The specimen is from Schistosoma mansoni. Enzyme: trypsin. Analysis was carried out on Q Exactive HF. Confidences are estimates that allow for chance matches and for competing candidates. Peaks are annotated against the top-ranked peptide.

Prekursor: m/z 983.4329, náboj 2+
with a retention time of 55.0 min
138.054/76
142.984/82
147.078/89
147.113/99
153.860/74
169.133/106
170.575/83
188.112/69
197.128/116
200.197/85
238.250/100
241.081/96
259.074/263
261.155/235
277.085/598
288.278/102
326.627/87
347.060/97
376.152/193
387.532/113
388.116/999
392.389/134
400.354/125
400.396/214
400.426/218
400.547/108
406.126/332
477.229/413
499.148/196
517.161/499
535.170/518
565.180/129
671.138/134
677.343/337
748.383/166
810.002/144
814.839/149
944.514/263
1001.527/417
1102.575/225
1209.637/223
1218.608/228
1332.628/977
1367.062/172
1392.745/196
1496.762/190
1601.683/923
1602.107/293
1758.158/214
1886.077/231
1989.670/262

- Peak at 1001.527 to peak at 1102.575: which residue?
  The gap amounts to 101.048; the matching residue is threonine (T) at residue mass 101.048.

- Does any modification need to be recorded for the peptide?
  Yes, this peptide carries acetylation on the N-terminus and oxidation on M3.

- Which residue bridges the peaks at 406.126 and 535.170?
  A residue mass of 129.043, that of glutamate (E), matches the observed gap of 129.044.

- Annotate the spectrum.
  147.113 [y1 +K]; 261.155 [y2 +N]; 477.229 [y4 +SE]; 677.343 [y6 +SL]; 748.383 [y7 +A]; 944.514 [y9 +PV]; 1001.527 [y10 +G]; 1102.575 [y11 +T]; 1332.628 [y13 +DD]; 406.126 [b3 +[+42.0106]-SEM[+15.9949]]; 535.170 [b4 +E]; 241.081 [b2-H2O]; 388.116 [b3-H2O]; 517.161 [b4-H2O]; 169.133 [internal-PV-CO]; 197.128 [internal-PV]; 259.074 [internal-EM[+15.9949]-H2O]; 277.085 [internal-EM[+15.9949]]; 376.152 [internal-M[+15.9949]EV]

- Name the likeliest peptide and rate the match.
  [+42.0106]-SEM[+15.9949]EVDDTGPVASLSENK
Est. probability: 0.98

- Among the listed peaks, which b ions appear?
  b3 and b4.

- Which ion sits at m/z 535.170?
  Assignment for m/z 535.170: b4, i.e. the first 4 residues (SEME), charge 1+.